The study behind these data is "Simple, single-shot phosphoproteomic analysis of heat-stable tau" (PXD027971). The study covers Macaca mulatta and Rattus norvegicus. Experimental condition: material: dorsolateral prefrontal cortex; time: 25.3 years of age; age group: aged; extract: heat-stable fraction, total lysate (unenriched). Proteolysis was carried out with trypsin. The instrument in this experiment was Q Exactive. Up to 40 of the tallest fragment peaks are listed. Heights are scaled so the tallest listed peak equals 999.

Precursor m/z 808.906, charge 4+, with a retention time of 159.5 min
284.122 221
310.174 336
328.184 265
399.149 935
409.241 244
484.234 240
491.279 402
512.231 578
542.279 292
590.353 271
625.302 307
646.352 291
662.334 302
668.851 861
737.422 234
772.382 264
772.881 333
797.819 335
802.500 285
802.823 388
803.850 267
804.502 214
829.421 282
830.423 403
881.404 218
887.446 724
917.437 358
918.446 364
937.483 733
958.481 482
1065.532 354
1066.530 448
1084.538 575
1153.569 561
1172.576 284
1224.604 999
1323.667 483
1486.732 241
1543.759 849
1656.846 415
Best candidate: IADKAFYQQPDADIIGYVASEEAFVKESK
ID confidence: 90%
Lower-ranked matches: nothing close
Mods: none | Molecular formula: C147H222N34O48 | Calculated monoisotopic mass: 3231.5976 Da | Intensity explained: 57% | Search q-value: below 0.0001 | Observed mass: 3231.595 Da | Order not fixed by the main ion series: I1-F6, Y7-Q8, P10-I14, E21-A23, K26-K29
Fragment ions:
491.279	y4
590.353	y5
737.422	y6
1066.530	y9
1153.569	y10
1224.604	y11
1323.667	y12
662.334	y12^2
1486.732	y13
1543.759	y14
772.382	y14^2
1656.846	y15
1084.538	y20^2
646.352	b6
937.483	b8
1065.532	b9
284.122	internal PDA
399.149	internal PDAD
512.231	internal PDADI
772.881	y14^2 13C